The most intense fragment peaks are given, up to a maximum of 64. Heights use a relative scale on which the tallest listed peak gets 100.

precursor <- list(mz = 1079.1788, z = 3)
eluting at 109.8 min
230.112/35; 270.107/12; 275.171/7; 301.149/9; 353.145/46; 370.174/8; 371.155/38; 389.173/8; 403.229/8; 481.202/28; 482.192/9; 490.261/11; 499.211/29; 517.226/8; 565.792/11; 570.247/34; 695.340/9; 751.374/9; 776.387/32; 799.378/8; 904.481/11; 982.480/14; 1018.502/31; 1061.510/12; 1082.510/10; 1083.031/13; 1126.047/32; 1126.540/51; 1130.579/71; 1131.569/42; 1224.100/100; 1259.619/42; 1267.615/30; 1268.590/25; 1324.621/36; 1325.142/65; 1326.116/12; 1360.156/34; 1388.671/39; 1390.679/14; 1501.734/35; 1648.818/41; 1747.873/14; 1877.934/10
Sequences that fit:
- ESATQANSPVSEASEVFLEEPEKGQTSQGAK - 0.99
Mods: none
Molecular formula: C135H215N37O55
Precursor mass error: -0.6 ppm
Explained intensity: 71%
Backbone bonds with an ion: 18 of 30
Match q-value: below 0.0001
Source protein: Specifically androgen-regulated gene protein (Sarg, Q8BI29)
Protein's organism: Mus musculus
Precursor neutral mass: 3234.515 Da
Identified fragments:
| m/z | ion |
|---|---|
| 275.171 | y3 +GAK |
| 403.229 | y4 +Q |
| 490.261 | y5 +S |
| 776.387 | y8 +GQT |
| 904.481 | y9 +K |
| 1130.579 | y11 +PE |
| 565.792 | y11(2+) |
| 1259.619 | y12 +E |
| 1388.671 | y13 +E |
| 1501.734 | y14 +L |
| 751.374 | y14(2+) |
| 1648.818 | y15 +F |
| 1747.873 | y16 +V |
| 982.480 | y18(2+) +SE |
| 1082.510 | y20(2+) +EA |
| 1126.047 | y21(2+) +S |
| 1224.100 | y23(2+) +PV |
| 1267.615 | y24(2+) +S |
| 1324.621 | y25(2+) +N |
| 1360.156 | y26(2+) +A |
| 517.226 | b5 |
| 270.107 | b3-18 |
| 371.155 | b4-18 |
| 499.211 | b5-18 |
| 570.247 | b6-18 |
| 230.112 | int(TQ) |
| 301.149 | int(ATQ) |
| 370.174 | int(ANSP) |
| 1126.540 | y21(2+) isotope |

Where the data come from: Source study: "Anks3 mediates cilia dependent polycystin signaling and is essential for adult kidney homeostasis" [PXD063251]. The sample material stems from Mus musculus. The sample: strain: Pkd1 flox/flox; Pax8rtTA; TetOCre; material: primary kidney cell culture; extract: anti-Anks3 immunoprecipitate, 75 kDa gel band. Peptides were produced with trypsin as the protease. Measurements were performed with Q Exactive Plus as the instrument.